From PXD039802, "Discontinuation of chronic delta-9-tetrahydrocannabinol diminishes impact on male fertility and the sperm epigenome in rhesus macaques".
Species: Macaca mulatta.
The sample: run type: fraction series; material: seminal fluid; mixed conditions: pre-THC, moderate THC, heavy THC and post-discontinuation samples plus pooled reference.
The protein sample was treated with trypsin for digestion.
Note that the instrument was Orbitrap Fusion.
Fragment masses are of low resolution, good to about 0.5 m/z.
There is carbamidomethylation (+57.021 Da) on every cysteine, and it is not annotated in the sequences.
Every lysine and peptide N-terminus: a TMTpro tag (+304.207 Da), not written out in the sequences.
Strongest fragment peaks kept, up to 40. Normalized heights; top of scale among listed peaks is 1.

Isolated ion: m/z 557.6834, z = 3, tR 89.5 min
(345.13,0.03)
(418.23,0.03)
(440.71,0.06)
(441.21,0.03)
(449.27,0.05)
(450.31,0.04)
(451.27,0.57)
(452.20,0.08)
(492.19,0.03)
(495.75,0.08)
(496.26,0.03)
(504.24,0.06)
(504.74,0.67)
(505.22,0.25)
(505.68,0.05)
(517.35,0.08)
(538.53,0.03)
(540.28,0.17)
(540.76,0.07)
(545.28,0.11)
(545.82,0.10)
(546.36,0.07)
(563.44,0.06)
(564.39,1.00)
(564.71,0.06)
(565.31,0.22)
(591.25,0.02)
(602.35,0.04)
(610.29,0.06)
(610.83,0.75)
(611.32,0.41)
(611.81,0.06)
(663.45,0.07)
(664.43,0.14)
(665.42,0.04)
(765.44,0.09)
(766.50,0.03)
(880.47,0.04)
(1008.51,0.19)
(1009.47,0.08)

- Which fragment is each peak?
  451.27  y1 +K
564.39  y2 +L
663.45  y3 +V
504.24  y6(2+) +TDQ
418.23  b1 +L
517.35  b2 +V
664.43  b3 +F
765.44  b4 +T
880.47  b5 +D
440.71  b5(2+)
1008.51  b6 +Q
505.22  b6(2+)
610.83  b8(2+) +VL
545.28  b7-H2O(2+)
452.20  y1+i
665.42  b3+i
766.50  b4+i
1009.47  b6+i

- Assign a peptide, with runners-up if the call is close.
  LVFTDQVLK, secure

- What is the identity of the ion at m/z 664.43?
  The annotation at m/z 664.43 is b3, which stands for the first 3 residues (LVF), charge 1+.

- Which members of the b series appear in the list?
  b1, b2, b3, b4, b5, b6 and b8.